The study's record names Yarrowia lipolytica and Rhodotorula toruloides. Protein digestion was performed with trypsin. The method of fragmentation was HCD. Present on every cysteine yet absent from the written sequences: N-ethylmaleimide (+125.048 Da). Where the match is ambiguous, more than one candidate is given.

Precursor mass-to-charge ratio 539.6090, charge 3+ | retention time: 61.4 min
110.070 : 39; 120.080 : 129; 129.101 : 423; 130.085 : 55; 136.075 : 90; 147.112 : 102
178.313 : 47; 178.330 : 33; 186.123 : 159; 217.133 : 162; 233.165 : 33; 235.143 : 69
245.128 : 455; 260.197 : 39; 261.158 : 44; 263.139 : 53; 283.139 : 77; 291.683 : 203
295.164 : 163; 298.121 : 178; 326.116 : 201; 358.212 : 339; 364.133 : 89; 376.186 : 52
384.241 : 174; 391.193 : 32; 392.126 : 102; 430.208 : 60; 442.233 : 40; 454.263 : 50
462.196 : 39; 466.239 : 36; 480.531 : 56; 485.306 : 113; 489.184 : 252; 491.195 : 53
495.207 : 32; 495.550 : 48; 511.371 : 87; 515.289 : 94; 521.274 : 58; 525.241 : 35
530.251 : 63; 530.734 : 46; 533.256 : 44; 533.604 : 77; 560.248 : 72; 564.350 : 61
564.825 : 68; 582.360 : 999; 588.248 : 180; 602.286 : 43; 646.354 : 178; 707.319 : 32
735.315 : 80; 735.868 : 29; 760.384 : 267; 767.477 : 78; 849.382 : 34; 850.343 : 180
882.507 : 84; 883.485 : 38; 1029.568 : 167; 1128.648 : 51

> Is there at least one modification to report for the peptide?
No reportable modification.

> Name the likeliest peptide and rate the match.
PCYVFDGKPPQLK
Match confidence: 99%

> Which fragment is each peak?
y5: 582.36
y1-H2O: 129.10
y12++: 760.38
b3: 489.18
y5++: 291.68
b2: 326.12
b4: 588.25
b6: 850.34
y11++: 646.35
a2: 298.12
y7++: 384.24
y9: 1029.57
internal GK: 186.12
Imm-F: 120.08
y4: 485.31
internal CY: 392.13
y1: 147.11
y9++: 515.29
Imm-Y: 136.08
internal CY-CO: 364.13
y8: 882.51
b5: 735.32
y7: 767.48
prec-H2O+++: 533.60
internal YV-CO: 235.14
y10++: 564.83
y1-NH3: 130.09
internal CYV: 491.20
internal YV: 263.14
y10: 1128.65
y2: 260.20
a5: 707.32

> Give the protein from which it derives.
Flap endonuclease 1 (RHTO0S_12e04852g, A0A061BHM1, Rhodotorula toruloides), residues 82 to 94 (not unique: other genes encoding it, 3).